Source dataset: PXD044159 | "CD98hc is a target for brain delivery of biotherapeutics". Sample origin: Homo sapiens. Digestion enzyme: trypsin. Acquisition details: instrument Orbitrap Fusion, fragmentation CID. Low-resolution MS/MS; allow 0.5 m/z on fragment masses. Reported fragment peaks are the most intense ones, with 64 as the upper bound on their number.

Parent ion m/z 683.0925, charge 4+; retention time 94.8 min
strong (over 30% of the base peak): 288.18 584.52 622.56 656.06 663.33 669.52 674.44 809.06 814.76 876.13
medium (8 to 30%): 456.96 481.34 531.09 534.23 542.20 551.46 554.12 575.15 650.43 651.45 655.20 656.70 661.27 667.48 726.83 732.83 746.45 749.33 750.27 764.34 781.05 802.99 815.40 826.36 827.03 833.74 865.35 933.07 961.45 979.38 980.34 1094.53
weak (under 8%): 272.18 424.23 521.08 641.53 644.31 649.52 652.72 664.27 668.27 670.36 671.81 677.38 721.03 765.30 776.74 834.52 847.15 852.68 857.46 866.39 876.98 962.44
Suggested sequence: [TMT6plex]-AFWDVHRPVPGC[Carbamidomethyl]VNTTEMDIR
Probability correct: 99%
Mods: a TMT 6/10/11-plex tag on the N-terminus and carbamidomethylation on C12
Theoretical neutral mass: 2728.3417 Da
Intensity explained: 51%
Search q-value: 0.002
Source protein: Regulator of G-protein signaling 6 (RGS6, P49758)
Protein's organism: Homo sapiens
Precursor neutral mass: 2728.341 Da
Order not fixed by the main ion series: A1-D4, V5-V9, P10-C12, M18-D19, I20-R21
Peak assignments: y2 288.18, y4 534.23, b12+++ 551.46, b13+++ 584.52, b14+++ 622.56, b15+++ 656.06, y17+++ 661.27, y5 663.33, y5 isotope 664.27, b9++ 669.52, b17+++ 732.83, y13++ or b11++ 746.45, b4 749.33, b4 isotope 750.27, y6 764.34, y6 isotope 765.30, b19+++ 814.76, b12++ 826.36, y7 865.35, y7 isotope 866.39, b13++ 876.13, b14++ 933.07, y8-H2O 961.45, y8 979.38, y8 isotope 980.34